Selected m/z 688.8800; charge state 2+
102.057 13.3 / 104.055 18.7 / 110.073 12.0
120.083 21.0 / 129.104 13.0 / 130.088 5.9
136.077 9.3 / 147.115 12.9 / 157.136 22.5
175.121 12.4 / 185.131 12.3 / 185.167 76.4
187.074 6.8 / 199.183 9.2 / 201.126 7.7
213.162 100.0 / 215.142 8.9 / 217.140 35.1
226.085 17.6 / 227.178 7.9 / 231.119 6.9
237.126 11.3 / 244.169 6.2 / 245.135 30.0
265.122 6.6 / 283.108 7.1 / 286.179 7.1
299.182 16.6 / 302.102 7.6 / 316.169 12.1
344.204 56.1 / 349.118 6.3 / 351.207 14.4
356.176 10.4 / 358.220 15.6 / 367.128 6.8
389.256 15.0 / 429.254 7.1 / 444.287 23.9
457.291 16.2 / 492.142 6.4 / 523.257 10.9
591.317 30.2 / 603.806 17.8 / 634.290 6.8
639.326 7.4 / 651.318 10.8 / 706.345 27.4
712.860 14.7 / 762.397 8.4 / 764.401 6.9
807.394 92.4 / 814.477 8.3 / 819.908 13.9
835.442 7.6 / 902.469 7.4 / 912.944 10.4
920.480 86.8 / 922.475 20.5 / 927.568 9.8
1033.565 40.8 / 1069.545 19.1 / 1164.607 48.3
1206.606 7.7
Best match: LVMLLTDSDTIR
How sure: 90%
Formula: C59H105N15O20S; Monoisotopic mass: 1375.7381 Da; Precursor error: +5.3 ppm; Cleavages seen: 8 of 11; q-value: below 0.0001; Order not fixed by the main ion series: L1-V2, S8-D9, T10-I11
Fragment assignments:
ion	m/z
y1 +R	175.121
y3 +TI	389.256
y5 +SD	591.317
y6 +D	706.345
y7 +T	807.394
y8 +L	920.480
y9 +L	1033.565
y10 +M	1164.607
b2 +LV	213.162
b3 +M	344.204
b4 +L	457.291
y8-H2O	902.469
a2	185.167
int LL-CO	199.183
int LT	215.142
int ML-CO	217.140
int LL	227.178
int VM	231.119
int ML	245.135
int MLL	358.220
immonium M	104.055

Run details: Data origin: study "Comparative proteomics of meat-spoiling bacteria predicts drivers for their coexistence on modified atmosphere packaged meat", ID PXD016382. Digestion enzyme: trypsin. Precursors were fragmented using HCD; instrument: Q Exactive HF-X.